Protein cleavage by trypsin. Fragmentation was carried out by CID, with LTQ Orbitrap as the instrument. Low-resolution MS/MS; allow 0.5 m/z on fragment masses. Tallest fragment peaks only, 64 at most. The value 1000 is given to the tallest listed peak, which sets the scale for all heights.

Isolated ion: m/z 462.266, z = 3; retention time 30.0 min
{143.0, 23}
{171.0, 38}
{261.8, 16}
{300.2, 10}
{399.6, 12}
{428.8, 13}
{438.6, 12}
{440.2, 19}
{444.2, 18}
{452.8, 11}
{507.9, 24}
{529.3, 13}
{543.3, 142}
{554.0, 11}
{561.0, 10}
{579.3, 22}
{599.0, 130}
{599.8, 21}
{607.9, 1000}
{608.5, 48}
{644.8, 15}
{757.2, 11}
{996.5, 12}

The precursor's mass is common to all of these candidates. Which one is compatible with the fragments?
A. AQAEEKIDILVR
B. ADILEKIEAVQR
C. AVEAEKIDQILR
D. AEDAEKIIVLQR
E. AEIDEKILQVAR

Choose C, AVEAEKIDQILR.

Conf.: confident
Fragment annotation: y(10)(2+) = 607.9, y(9)(2+) = 543.3, y(10)-H2O(2+) = 599.0, b(2) = 171.0, y(8)(2+) = 507.9, a(2) = 143.0